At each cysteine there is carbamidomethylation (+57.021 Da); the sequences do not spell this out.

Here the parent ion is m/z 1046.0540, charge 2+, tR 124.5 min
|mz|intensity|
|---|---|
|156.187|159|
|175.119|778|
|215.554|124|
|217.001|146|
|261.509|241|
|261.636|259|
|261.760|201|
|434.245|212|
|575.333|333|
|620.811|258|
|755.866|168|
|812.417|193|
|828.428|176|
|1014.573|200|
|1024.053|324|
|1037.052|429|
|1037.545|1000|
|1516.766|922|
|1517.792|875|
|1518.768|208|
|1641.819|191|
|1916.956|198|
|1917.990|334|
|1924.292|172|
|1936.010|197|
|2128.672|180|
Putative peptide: LASFRPQNYYVSTLYLR - 0.90
Formula: C98H147N25O26
Theoretical neutral mass: 2090.0949 Da
Mass error: -0.7 ppm
Share of listed intensity explained: 57%
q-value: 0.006
Neutral mass: 2090.093 Da
Peak annotations: {"1037.545": "precursor-NH3²⁺", "1516.766": "y12", "175.119": "y1", "1037.052": "precursor-H2O²⁺", "575.333": "b5", "620.811": "b10²⁺", "434.245": "y3-NH3", "1014.573": "y8", "1916.956": "b16", "812.417": "b14-NH3²⁺", "828.428": "y13-NH3²⁺", "755.866": "b13-NH3²⁺"}

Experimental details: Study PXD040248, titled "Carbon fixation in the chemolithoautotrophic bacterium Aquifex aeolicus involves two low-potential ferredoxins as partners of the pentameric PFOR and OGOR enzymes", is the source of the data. Taxonomy: Aquifex aeolicus. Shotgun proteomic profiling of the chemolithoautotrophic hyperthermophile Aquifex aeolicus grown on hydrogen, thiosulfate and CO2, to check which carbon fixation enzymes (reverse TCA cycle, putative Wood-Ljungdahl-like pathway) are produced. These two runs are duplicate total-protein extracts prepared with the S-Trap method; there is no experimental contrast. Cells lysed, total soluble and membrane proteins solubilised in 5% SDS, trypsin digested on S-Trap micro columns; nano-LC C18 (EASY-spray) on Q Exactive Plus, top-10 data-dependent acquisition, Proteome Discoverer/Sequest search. Conditions of this sample: strain: VF5; material: cells; medium: SME mineral medium with H2/CO2 and thiosulfate; time: late exponential phase; extract: soluble fraction. Enzyme used for proteolysis: trypsin. Fragmentation = HCD.